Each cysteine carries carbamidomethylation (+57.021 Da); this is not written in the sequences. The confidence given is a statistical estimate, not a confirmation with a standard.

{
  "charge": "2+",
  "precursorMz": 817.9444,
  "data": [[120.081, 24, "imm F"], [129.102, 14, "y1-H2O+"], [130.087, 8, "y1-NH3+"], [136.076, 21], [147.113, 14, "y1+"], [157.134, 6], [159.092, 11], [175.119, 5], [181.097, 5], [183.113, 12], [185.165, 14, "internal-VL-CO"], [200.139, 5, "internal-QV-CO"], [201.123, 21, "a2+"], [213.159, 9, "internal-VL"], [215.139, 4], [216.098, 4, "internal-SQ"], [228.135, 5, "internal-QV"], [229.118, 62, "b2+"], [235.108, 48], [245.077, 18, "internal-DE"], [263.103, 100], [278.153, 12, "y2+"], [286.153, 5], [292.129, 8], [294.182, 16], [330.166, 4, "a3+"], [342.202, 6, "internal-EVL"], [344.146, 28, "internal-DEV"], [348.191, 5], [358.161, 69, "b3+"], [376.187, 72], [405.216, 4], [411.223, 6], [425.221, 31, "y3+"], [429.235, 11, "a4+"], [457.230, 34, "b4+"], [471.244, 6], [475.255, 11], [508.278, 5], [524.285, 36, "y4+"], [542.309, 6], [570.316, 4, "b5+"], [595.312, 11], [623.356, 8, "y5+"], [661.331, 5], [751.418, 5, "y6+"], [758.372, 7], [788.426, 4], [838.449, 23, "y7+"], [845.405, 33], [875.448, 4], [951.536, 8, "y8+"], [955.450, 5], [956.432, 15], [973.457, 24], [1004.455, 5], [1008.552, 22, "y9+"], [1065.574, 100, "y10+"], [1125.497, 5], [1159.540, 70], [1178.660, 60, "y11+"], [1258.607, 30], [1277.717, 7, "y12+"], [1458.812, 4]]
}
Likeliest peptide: LDEVLGGLSQVVFMK, probability 0.99
Elemental formula: C74H123N17O22S | Theoretical neutral mass: 1633.8749 Da | Error: -0.4 ppm | Bonds covered: 13 of 14 | From protein: Presequence protease, mitochondrial (NEMVEDRAFT_v1g88690, A7RPA0) | Precursor neutral mass: 1633.874 Da | Order not fixed by the main ion series: L1-D2

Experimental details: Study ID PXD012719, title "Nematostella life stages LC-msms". Origin (species): Nematostella vectensis. enzyme=trypsin. Instrument: Q Exactive. Processing: isotope clusters collapsed and converted to charge 1; other peaks left as measured.